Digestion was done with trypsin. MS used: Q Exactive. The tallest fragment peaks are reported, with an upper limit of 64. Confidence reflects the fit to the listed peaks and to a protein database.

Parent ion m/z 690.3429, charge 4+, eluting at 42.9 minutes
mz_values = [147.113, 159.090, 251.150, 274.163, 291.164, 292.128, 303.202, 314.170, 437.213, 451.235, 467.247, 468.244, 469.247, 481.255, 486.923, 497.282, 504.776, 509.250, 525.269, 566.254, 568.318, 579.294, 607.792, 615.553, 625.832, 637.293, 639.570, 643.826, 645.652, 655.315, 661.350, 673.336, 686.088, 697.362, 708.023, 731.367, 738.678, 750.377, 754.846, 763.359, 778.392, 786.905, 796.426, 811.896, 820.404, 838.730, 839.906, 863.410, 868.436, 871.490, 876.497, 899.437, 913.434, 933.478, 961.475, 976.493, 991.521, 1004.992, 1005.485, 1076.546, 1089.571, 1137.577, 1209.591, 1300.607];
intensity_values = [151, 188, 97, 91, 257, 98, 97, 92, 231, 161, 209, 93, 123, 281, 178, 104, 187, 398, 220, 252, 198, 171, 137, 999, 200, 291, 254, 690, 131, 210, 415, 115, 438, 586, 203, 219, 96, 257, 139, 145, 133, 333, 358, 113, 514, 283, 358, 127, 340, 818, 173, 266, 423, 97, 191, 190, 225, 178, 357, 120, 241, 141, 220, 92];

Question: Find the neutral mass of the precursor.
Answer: Applying (m/z − 1.00728) × 4 yields 2757.342 Da.

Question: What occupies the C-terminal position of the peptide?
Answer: K, lysine.

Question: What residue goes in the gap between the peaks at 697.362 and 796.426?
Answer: The gap equals 99.064 and corresponds to valine (V), which has a residue mass of 99.068.

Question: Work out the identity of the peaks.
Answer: 147.11 is y1, 303.20 is y3, 497.28 is y5, 568.32 is y6, 697.36 is y7, 796.43 is y8, 933.48 is y9, 467.25 is y9^2, 1137.58 is y11, 625.83 is y12^2, 661.35 is y13^2, 486.92 is y14^3, 786.91 is y15^2, 868.44 is y16^2, 579.29 is y16^3, 961.48 is y17^2, 1004.99 is y18^2, 708.02 is y19^3, 820.40 is y22^3, 615.55 is y22^4, 643.83 is y23^4, 437.21 is b4, 566.25 is b5, 637.29 is b6, 750.38 is b7, 1300.61 is b11, 754.85 is b13^2, 839.91 is b15^2, 913.43 is b16^2, 778.39 is y15-NH3^2, 1005.49 is b9-H2O, 686.09 is p-NH3^4, 251.15 is int(IH), 314.17 is int(EAI), 159.09 is Imm-W

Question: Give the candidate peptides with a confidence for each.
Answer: ADIHEAISWYNHALGFHVEAGHGVK
How sure: almost certain, 99%
Could also be: n/a